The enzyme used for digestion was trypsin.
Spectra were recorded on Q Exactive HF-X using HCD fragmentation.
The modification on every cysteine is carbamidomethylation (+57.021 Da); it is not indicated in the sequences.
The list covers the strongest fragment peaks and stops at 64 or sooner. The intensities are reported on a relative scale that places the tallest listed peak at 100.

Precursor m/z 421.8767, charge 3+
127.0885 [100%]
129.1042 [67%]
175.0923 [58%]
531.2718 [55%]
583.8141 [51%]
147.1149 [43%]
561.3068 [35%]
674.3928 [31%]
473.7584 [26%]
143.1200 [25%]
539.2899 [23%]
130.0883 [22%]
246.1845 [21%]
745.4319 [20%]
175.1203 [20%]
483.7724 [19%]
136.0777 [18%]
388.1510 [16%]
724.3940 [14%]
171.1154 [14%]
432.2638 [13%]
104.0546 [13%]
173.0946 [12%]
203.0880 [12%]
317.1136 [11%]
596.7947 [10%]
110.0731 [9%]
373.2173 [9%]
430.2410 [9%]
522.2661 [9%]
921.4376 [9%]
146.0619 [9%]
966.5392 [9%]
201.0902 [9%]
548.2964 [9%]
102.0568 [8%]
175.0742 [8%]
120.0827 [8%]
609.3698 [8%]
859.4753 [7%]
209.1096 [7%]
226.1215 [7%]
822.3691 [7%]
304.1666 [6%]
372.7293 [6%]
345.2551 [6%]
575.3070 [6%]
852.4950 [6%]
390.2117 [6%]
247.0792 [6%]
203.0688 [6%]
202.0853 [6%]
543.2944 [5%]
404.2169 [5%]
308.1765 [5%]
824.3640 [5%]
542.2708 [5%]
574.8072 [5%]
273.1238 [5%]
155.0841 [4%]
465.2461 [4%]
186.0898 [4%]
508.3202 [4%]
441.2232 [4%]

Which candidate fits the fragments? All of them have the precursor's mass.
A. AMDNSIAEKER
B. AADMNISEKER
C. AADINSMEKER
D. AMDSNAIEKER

It is D, AMDSNAIEKER.

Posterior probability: 99%
Fragment ions:
| m/z | ion |
|---|---|
| 175.1203 | y1 |
| 304.1666 | y2 |
| 432.2638 | y3 |
| 561.3068 | y4 |
| 674.3928 | y5 |
| 745.4319 | y6 |
| 373.2173 | y6 2+ |
| 859.4753 | y7 |
| 430.2410 | y7 2+ |
| 473.7584 | y8 2+ |
| 531.2718 | y9 2+ |
| 596.7947 | y10 2+ |
| 203.0880 | b2 |
| 543.2944 | y4-H2O |
| 465.2461 | y8-NH3 2+ |
| 522.2661 | y9-H2O 2+ |
| 175.0923 | a2 |
| 273.1238 | internal SNA |
| 317.1136 | internal DSN |
| 388.1510 | internal DSNA |
| 102.0568 | imm E |
| 104.0546 | imm M |
Further peaks fit a co-eluting peptide: VAENKDTYVVK (3+), giving y1 147.1149, b2 171.1154, y2 246.1845, y3 345.2551, y4 508.3202, y5 609.3698, y6 724.3940, y7 852.4950, y8 966.5392